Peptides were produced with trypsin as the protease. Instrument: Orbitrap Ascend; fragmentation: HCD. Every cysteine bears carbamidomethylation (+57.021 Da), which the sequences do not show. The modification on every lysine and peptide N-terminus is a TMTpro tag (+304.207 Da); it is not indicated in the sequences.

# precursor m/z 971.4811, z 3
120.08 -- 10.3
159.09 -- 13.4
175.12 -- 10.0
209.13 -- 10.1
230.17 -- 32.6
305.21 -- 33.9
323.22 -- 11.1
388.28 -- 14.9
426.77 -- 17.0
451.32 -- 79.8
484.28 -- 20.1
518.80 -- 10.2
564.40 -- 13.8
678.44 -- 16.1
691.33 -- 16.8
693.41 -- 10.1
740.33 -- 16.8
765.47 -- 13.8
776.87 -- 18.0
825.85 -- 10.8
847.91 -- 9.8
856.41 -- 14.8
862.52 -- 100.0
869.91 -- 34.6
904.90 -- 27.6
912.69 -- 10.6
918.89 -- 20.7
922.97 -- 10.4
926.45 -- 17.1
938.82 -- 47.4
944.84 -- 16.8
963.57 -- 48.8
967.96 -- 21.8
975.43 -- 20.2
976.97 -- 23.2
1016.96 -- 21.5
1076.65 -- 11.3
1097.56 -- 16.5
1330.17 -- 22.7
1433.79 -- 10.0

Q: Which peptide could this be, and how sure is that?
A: KDDS(ph)DDDGGGWITPSNIK, 0.99

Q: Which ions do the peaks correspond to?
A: y5 = 862.52, y1 = 451.32, y6 = 963.57, parent-H3PO4+++ = 938.82, b11-H3PO4++ = 869.91, tag ion = 305.21, b13-H3PO4++ = 976.97, b13-H2O++ = 1016.96, b11++ = 918.89, b12++ = 975.43, b3++ = 484.28, b10-H3PO4++ = 776.87, b12-H3PO4++ = 926.45, b2++ = 426.77, b7++ = 740.33, b7-H3PO4++ = 691.33, y3 = 678.44, y2 = 564.40, y4 = 765.47, imm(W) = 159.09, y7 = 1076.65, b10++ = 825.85, b4-H3PO4++ = 518.80, y11 = 1433.79

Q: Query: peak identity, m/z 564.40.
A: It is y2 at m/z 564.40: the last 2 residues (IK), charge 1+.